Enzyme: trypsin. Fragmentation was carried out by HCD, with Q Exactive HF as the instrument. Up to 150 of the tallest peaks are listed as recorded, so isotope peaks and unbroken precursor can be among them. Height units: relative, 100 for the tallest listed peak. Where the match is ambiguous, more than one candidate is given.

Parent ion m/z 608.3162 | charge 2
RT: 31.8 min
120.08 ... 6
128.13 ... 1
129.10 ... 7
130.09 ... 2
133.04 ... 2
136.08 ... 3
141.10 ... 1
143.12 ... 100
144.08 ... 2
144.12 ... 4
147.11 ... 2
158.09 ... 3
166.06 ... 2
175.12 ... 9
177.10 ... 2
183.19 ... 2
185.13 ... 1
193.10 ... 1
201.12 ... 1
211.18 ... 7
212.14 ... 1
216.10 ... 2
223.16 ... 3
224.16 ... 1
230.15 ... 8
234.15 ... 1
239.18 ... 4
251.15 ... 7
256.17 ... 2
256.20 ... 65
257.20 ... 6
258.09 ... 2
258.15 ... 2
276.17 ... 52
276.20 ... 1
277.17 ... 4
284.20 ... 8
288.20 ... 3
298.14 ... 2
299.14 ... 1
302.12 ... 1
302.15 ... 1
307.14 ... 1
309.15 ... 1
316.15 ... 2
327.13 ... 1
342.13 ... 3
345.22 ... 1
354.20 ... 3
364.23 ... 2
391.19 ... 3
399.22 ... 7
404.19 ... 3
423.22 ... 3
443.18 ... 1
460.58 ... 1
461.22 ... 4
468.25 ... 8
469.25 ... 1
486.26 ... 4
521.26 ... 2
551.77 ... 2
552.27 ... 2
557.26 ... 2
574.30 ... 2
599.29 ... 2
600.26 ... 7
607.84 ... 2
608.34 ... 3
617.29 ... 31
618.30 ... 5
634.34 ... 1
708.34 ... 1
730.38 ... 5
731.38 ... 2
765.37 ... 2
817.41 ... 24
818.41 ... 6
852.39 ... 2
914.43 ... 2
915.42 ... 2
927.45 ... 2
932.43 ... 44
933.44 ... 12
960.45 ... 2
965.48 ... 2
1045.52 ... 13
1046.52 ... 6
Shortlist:
1. (+57.02)-LLDSLPEDTR (confidence 70%)
Ions assigned:
m/z 143.12: a1
m/z 144.12: a1 13C
m/z 158.09: y1-17
m/z 175.12: y1
m/z 201.12: internal-SL
m/z 256.20: a2
m/z 257.20: a2 13C
m/z 276.17: y2
m/z 277.17: y2 13C
m/z 284.20: b2
m/z 298.14: internal-LDS-18
m/z 309.15: y5(2+)
m/z 316.15: internal-LDS
m/z 342.13: internal-PED
m/z 391.19: y3
m/z 399.22: b3
m/z 443.18: internal-PEDT
m/z 468.25: b4-18
m/z 486.26: b4
m/z 600.26: y5-17
m/z 617.29: y5
m/z 618.30: y5 13C
m/z 730.38: y6
m/z 731.38: y6 13C
m/z 817.41: y7
m/z 818.41: y7 13C
m/z 932.43: y8
m/z 933.44: y8 13C
m/z 1045.52: y9
m/z 1046.52: y9 13C